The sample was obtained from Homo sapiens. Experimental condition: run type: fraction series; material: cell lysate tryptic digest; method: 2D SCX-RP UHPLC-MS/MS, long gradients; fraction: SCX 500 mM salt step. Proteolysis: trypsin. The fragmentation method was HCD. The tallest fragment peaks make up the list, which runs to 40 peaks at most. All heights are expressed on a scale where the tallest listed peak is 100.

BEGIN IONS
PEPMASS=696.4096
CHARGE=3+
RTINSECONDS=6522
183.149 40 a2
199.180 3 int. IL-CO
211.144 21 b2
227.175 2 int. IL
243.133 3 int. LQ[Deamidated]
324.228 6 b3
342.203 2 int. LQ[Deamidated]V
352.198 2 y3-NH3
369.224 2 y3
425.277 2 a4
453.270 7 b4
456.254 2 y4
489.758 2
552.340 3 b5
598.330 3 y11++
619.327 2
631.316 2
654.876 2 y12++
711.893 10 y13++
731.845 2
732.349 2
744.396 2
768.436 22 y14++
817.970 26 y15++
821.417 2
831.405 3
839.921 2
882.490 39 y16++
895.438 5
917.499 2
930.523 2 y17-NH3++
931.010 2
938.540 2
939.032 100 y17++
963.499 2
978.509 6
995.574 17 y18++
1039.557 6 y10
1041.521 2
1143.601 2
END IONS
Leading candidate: PILQ[Deamidated]VINIRPITTGNSPPR (99%)
Error: +8.2 ppm
Cleavages seen: 11 of 18
Order not fixed by the main ion series: P10-N15, P17-R19